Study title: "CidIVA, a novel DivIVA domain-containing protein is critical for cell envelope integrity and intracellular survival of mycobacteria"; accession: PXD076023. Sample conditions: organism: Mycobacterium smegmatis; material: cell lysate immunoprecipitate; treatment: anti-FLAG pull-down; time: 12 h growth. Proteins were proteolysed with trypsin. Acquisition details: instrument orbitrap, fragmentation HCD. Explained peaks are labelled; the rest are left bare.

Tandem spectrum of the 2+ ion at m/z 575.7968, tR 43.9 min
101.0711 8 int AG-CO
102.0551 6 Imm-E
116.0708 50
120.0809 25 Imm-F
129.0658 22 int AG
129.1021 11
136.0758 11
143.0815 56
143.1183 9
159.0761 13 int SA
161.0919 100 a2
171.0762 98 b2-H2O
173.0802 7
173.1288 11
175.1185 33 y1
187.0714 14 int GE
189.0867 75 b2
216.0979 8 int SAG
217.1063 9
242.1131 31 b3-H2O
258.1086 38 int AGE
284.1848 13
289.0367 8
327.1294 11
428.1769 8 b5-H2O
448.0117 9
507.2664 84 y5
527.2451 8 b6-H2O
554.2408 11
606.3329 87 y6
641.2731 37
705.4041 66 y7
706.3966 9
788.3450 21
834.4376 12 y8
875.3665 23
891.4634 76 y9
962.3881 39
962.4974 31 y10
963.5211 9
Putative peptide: TSAGEVVGFGAR, 99%
Mods: none
Formula: C49H79N15O17
Error: +1.1 ppm
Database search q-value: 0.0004